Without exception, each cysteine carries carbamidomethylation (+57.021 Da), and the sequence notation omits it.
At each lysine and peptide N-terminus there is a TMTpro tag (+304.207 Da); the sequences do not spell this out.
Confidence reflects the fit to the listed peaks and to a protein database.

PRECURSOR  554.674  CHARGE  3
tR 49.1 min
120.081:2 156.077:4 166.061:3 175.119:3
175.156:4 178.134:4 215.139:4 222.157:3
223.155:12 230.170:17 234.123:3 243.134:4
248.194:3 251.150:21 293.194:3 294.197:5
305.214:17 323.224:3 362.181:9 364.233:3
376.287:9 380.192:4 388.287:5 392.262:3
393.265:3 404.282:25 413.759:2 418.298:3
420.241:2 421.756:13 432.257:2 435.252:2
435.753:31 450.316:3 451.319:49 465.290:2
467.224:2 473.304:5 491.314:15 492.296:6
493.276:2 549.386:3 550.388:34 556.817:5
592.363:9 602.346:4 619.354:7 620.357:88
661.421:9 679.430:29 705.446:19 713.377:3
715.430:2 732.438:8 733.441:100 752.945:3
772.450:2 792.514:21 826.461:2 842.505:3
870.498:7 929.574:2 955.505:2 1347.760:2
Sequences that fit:
1) VSELHLEVK: firm
Modified residues: only the fixed ones
Calculated mass: 1661.0009 Da
Protein: Protein kinase C and casein kinase substrate in neurons 2 protein (Pacsin2, Q9QY17)
Location: 93-101
Protein's organism: Rattus norvegicus
Order not shown by the fragments: none
What each peak is: {"b4+": 733.441, "b3+": 620.357, "y1+": 451.319, "y2+": 550.388, "b5++": 435.753, "y3+": 679.430, "b1+": 404.282, "int(LH)": 251.150, "y4+": 792.514, "a4+": 705.446, "cleaved tag": 305.214, "b2+": 491.314, "int(LH-CO)": 223.155, "y3-H2O+": 661.421, "int(ELH-H2O)": 362.181, "a3+": 592.363, "a1+": 376.287, "b5+": 870.498, "b6++": 492.296, "b2-H2O+": 473.304, "b7++": 556.817, "int(EL)": 243.134, "int(EL-CO)": 215.139, "b3-H2O+": 602.346, "int(ELH)": 380.192, "int(LHL)": 364.233, "a5+": 842.505, "y5+": 929.574, "b4-H2O+": 715.430, "int(SELH)": 467.224, "y5++": 465.290, "int(ELHL)": 493.276}

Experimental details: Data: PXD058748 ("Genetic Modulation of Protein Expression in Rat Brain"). The sample comes from Rattus norvegicus. Conditions of this sample: material: whole brain. The proteins were cleaved with trypsin. Acquisition: HCD on Orbitrap Fusion.